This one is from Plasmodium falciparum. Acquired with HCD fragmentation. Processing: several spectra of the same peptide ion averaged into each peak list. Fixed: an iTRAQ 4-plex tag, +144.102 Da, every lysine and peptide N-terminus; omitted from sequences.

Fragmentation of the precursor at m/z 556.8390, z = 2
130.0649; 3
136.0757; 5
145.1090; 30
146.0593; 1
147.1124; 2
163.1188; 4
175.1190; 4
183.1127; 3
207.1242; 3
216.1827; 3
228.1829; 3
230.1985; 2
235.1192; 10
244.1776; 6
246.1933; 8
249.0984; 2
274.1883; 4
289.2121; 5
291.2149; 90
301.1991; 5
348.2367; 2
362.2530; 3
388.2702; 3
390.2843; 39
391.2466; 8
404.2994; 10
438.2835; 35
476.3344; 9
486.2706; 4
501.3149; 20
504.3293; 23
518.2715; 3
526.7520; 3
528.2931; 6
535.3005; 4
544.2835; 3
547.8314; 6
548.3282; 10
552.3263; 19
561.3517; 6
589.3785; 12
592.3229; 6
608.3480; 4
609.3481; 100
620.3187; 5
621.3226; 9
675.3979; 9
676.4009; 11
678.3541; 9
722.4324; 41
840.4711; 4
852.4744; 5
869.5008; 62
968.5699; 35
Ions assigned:
mz,ion
291.2149,y1 +K
438.2835,y2 +F
552.3263,y3 +N
609.3481,y4 +G
722.4324,y5 +L
869.5008,y6 +F
244.1776,b1 +V
391.2466,b2 +F
504.3293,b3 +L
561.3517,b4 +G
675.3979,b5 +N
274.1883,y1-NH3
535.3005,y3-NH3
592.3229,y4-NH3
852.4744,y6-NH3
216.1827,a1
476.3344,a3
547.8314,precursor-H2O^2
548.3282,precursor-NH3^2
145.1090,cleaved tag
Shortlist:
1. VFLGNFK: 0.99
Modified residues: only the fixed ones
Formula: C49[13C]6H85N11[15N]2O11
Calculated monoisotopic mass: 1111.6634 Da
Order not fixed by the main ion series: none